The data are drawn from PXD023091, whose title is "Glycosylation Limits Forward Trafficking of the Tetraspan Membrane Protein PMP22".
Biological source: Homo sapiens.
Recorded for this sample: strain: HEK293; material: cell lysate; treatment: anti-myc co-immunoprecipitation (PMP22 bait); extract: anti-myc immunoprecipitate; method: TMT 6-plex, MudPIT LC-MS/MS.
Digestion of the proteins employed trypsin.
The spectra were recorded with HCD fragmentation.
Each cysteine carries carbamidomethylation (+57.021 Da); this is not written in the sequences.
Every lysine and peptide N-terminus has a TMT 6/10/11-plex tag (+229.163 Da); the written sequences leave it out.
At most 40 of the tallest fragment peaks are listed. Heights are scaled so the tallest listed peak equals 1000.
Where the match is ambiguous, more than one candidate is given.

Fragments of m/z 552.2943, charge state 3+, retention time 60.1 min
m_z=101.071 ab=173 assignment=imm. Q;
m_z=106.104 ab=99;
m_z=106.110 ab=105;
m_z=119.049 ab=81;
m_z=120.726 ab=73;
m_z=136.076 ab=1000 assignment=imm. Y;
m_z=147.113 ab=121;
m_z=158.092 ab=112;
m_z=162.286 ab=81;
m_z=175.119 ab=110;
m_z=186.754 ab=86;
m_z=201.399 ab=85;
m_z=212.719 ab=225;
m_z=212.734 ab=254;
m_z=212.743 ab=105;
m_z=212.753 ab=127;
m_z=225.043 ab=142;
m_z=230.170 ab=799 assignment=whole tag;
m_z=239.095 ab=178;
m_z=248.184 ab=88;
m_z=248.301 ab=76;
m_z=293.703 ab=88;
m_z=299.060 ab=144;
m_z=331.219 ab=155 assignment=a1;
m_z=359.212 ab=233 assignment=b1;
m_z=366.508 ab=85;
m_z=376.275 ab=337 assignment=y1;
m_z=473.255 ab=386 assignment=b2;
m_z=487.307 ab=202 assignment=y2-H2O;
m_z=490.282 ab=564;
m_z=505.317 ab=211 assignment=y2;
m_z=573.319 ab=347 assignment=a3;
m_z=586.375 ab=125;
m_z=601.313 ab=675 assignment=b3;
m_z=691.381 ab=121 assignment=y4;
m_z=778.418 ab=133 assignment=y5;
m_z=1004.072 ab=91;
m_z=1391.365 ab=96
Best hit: ENQIYSADEK
Probability: 99%
Chemical formula: C66[13C]8H117N15[15N]2O25; Calculated monoisotopic mass: 1653.8616 Da; Mass error: -0.3 ppm; Cleavages seen: 7 of 9; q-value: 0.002; Measured neutral mass: 1653.861 Da; Order not shown by the fragments: I4-Y5, A7-D8